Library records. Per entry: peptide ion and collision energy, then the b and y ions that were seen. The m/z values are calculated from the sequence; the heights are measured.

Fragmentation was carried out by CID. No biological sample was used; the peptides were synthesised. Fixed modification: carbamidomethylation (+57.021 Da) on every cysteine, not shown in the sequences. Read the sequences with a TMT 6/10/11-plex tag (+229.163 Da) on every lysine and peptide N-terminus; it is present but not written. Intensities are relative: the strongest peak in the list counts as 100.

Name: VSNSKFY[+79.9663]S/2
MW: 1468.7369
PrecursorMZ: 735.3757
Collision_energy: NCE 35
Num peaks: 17
329.239 60 b1
349.080 2 y2
416.271 17 b2
470.723 1 y5++
487.805 72 b5++
496.148 9 y3
527.744 2 y6++
530.314 32 b3
561.340 100 b6++
571.260 2 y7++
617.346 18 b4
682.854 100 b7++
853.406 21 y4
940.438 34 y5
974.604 11 b5
1054.481 21 y6
1141.513 83 y7

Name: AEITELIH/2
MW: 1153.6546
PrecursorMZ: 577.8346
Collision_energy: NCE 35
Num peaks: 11
269.161 8 y2
301.207 1 b1
382.245 4 y3
430.250 2 b2
543.334 3 b3
644.382 2 b4
725.419 2 y6
773.424 28 b5
854.462 1 y7
886.508 47 b6
999.592 100 b7

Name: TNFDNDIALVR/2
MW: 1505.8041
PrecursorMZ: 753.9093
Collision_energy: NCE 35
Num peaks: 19
274.187 1 y2
331.218 4 b1
387.271 2 y3
445.261 4 b2
458.309 5 y4
571.393 100 y5
592.329 5 b3
686.420 2 y6
707.356 56 b4
800.462 50 y7
821.399 3 b5
915.489 7 y8
936.426 96 b6
1049.510 9 b7
1062.558 6 y9
1120.547 16 b8
1176.601 11 y10
1233.631 12 b9
1332.700 14 b10